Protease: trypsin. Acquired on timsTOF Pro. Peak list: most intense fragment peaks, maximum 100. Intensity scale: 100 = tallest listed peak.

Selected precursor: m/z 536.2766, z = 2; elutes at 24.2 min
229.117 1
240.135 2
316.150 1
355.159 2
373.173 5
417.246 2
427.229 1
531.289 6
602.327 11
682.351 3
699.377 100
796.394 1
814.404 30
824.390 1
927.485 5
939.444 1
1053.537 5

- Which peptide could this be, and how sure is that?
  {"GSLDPANIER": 0.99}

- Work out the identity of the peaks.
  229.117 int. LD
240.135 b3-H2O
316.150 int. SLD
355.159 b4-H2O
373.173 b4
417.246 y3
531.289 y4
602.327 y5
682.351 y6-NH3
699.377 y6
796.394 y7-H2O
814.404 y7
927.485 y8

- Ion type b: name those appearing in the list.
  b4.

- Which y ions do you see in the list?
  y3, y4, y5, y6, y7 and y8.

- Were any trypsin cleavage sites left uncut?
  None were missed.

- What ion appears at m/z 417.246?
  Ion: y3. m/z: 417.246. Corresponds to the last 3 residues (IER), charge 1+.